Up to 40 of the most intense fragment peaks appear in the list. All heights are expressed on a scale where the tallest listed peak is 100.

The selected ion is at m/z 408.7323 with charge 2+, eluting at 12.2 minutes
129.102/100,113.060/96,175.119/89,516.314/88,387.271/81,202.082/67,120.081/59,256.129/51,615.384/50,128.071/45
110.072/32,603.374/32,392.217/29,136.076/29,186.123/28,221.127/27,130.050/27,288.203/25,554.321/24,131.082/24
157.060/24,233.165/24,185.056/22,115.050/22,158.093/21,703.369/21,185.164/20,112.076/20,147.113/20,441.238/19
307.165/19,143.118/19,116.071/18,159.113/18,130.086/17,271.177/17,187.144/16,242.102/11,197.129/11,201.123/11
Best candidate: SNVEVIR
Confidence in the match: secure
Close rivals: n/a
Formula: C34H61N11O12
Theoretical neutral mass: 815.4501 Da
Explained intensity: 34%
Cleavages seen: 5 of 6
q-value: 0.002
Residues whose order the peaks leave open: S1-N2
Fragment assignments:
175.119: y1
516.314: y4
387.271: y3
202.082: b2
615.384: y5
288.203: y2
185.056: b2-NH3
158.093: y1-NH3
271.177: y2-NH3

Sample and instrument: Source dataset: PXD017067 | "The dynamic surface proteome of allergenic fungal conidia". Protease for the digest: trypsin. These spectra were measured on Q Exactive.